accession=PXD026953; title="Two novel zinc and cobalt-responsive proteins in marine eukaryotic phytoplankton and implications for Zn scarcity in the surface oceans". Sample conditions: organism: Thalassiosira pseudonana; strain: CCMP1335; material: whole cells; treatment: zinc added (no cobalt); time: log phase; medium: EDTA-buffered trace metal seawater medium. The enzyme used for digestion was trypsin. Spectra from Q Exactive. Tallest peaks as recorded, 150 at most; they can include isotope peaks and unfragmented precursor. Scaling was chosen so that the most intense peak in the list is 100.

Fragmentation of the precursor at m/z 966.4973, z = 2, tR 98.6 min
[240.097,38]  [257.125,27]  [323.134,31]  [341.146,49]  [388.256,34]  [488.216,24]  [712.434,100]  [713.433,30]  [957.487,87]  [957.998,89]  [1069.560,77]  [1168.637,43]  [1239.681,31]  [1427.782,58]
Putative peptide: QQTFSTAVDNQPQVQIK - 90%
Modified residues: none
Chemical formula: C83H134N24O29
Calculated mass: 1930.9749 Da
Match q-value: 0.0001
Stretches of unproven order: T3-T6, D9-Q11, P12-V14, Q15-K17
Peaks accounted for: 240.097 b2-NH3, 257.125 b2, 341.146 b3-NH3, 388.256 y3, 488.216 b4-NH3, 712.434 y6, 713.433 y6 M+1, 957.487 p-H2O^2+, 1069.560 y9, 1168.637 y10, 1239.681 y11